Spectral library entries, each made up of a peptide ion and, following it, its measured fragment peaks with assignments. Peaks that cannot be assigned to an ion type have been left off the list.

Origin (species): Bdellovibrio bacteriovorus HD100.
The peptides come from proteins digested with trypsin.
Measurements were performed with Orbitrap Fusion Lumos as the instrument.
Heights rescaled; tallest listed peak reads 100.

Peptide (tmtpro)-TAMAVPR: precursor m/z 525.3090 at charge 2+
peak 255.145 / 55 y(2)-17
peak 272.172 / 50 y(2)
peak 305.213 / 19 whole tag
peak 371.240 / 7 y(3)
peak 406.262 / 13 b(1)
peak 442.277 / 11 y(4)
peak 477.297 / 16 b(2)
peak 516.306 / 6 precursor-18(2+)
peak 573.316 / 5 y(5)
peak 580.343 / 6 a(3)
peak 608.338 / 53 b(3)
peak 644.355 / 12 y(6)
peak 679.376 / 100 b(4)
peak 778.445 / 46 b(5)
Confidence: high, 99%

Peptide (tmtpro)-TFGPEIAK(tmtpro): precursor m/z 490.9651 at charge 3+
peak 120.080 / 8 imm. F
peak 227.102 / 15 internal-PE
peak 284.123 / 4 internal-GPE
peak 305.214 / 9 whole tag
peak 406.261 / 21 b(1)
peak 451.319 / 58 y(1)
peak 522.356 / 77 y(2)
peak 525.334 / 4 a(2)
peak 553.329 / 19 b(2)
peak 592.342 / 4 b(3)-18
peak 610.351 / 100 b(3)
peak 635.440 / 15 y(3)
peak 746.471 / 4 y(4)-18
peak 764.483 / 4 y(4)
peak 808.452 / 15 a(5)
peak 836.445 / 62 b(5)
Confidence: high, 99%

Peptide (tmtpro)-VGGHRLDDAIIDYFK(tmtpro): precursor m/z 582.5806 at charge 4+
peak 120.080 / 31 imm. F
peak 136.075 / 29 imm. Y
peak 305.214 / 25 whole tag
peak 385.546 / 9 b(8)(3+)
peak 404.282 / 16 b(1)
peak 451.319 / 100 y(1)
peak 520.301 / 10 b(7)(2+)
peak 577.815 / 44 b(8)(2+)
peak 598.388 / 44 y(2)
peak 613.332 / 62 b(9)(2+)
peak 669.876 / 36 b(10)(2+)
peak 783.931 / 46 b(12)(2+)
Confidence: high, 99%

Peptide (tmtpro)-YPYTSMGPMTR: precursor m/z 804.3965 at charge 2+
peak 305.213 / 22 whole tag
peak 440.282 / 35 a(1)
peak 468.277 / 66 b(1)
peak 487.232 / 5 y(4)-17
peak 544.255 / 8 y(5)-17
peak 561.279 / 7 y(5)
peak 779.354 / 7 y(7)
peak 829.445 / 5 b(4)
peak 880.400 / 9 y(8)
peak 1043.463 / 7 y(9)
peak 1104.531 / 9 b(7)
peak 1122.505 / 5 y(10)-18
peak 1140.515 / 100 y(10)
Confidence: high, 99%